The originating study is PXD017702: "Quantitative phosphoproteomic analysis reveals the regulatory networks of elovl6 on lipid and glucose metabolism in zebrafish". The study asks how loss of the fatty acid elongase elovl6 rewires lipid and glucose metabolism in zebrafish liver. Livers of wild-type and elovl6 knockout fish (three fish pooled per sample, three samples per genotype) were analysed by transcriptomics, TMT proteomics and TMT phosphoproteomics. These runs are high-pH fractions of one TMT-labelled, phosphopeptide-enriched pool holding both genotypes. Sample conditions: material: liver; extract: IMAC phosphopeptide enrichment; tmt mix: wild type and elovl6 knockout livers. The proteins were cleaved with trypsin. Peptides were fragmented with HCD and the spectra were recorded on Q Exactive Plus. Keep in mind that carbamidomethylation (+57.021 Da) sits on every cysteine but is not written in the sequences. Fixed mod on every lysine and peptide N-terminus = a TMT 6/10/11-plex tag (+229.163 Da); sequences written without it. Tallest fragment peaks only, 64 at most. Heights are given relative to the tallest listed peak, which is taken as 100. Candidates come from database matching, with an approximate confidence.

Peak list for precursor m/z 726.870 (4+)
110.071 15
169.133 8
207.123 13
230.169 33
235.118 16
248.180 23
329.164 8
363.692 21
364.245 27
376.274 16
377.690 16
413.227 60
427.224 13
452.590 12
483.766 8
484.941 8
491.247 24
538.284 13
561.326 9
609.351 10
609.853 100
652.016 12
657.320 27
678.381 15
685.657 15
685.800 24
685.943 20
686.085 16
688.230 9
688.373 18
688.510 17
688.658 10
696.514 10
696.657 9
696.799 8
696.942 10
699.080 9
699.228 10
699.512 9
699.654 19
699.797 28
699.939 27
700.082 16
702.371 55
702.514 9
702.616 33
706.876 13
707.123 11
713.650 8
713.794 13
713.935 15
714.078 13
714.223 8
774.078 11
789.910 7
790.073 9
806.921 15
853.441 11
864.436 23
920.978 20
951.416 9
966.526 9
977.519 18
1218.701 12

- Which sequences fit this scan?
  TCPS[Phospho]PVLIDCPHPNCNKK
Confidence in the match: 0.99

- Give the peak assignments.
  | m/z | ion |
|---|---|
| 609.853 | y(6)++ |
| 702.371 | precursor-H3PO4++++ |
| 230.169 | tag ion |
| 702.616 | precursor-H3PO4++++ isotope |
| 657.320 | b(4)-H3PO4 |
| 491.247 | b(2) |
| 864.436 | y(10)++ |
| 920.978 | y(11)++ |
| 977.519 | y(12)++ |
| 376.274 | y(1) |
| 678.381 | y(7)++ |
| 110.071 | immonium H |
| 806.921 | y(9)++ |
| 538.284 | y(9)+++ |
| 452.590 | y(7)+++ |
| 1218.701 | y(6) |
| 652.016 | y(12)+++ |
| 853.441 | b(6)-H3PO4 |
| 951.416 | b(6) |
| 561.326 | y(5)++ |
| 966.526 | b(7)-H3PO4 |
| 484.941 | y(8)+++ |

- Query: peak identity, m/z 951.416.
  m/z 951.416 corresponds to b(6), i.e. the first 6 residues (TCPSPV), charge 1+.

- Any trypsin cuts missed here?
  No cut occurred after K17, so the count is 1.

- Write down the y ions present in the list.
  y1, y5, y6, y7, y8, y9, y10, y11 and y12.

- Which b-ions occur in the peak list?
  b2 and b6.